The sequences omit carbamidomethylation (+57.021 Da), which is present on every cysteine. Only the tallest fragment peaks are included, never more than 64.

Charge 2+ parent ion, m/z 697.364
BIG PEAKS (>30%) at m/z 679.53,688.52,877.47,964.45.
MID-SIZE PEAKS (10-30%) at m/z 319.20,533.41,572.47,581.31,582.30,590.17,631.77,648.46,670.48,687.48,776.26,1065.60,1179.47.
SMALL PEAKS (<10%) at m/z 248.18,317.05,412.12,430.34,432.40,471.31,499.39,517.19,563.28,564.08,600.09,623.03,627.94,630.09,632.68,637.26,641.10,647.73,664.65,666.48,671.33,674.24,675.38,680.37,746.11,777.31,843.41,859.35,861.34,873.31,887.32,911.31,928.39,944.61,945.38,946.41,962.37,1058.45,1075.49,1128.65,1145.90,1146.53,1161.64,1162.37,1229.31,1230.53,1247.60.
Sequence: LTNTSTQDTLATK
Probability correct: 0.99
PTMs: none
Formula: C57H100N16O24
Calculated monoisotopic mass: 1392.7096 Da
Backbone bonds with an ion: 11 of 12
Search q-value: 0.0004
Source protein: Elongation factor G (fusA_1, A0A136WF04)
Precursor neutral mass: 1392.713 Da
Ions assigned:
- p-H2O^2, 688.52
- y9, 964.45
- y8, 877.47
- y10, 1065.60
- y11-H2O^2, 581.31
- y11, 1179.47
- y7, 776.26
- y6, 648.46
- y5, 533.41
- y3, 319.20
- y11^2 or a6, 590.17
- y12-H2O^2, 631.77
- b4, 430.34
- b11-H2O, 1128.65
- b10, 1075.49
- b4-H2O, 412.12
- b5-H2O, 499.39
- y9-H2O, 946.41
- y2, 248.18
- b8, 861.34
- b12, 1247.60
- b8-H2O, 843.41
- b5, 517.19
- b10-NH3, 1058.45
- b9, 962.37
- y11-H2O, 1161.64
- y7 13C, 777.31
- y4, 432.40
- b11, 1146.53

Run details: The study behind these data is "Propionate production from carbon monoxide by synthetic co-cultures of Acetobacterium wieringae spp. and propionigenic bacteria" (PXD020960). The study's record names Acetobacterium wieringae and Anaerotignum neopropionicum DSM 3847. Conditions of this sample: strain: Acetobacterium wieringae strain JM + Anaerotignum neopropionicum DSM 3847; material: cell pellet; treatment: carbon monoxide with 20 mM acetate; medium: basal medium with 1 mM formate, 0.1 g/L yeast extract, 20 mM acetate, CO/N2/CO2 (50:30:20) headspace; time: day 15; extract: SDS lysate, in-gel trypsin digest; fraction: gel slice 2. Digestion was done with trypsin. Instrument = LTQ Orbitrap; fragmentation = CID. Expect fragment mass errors of up to 0.5 m/z.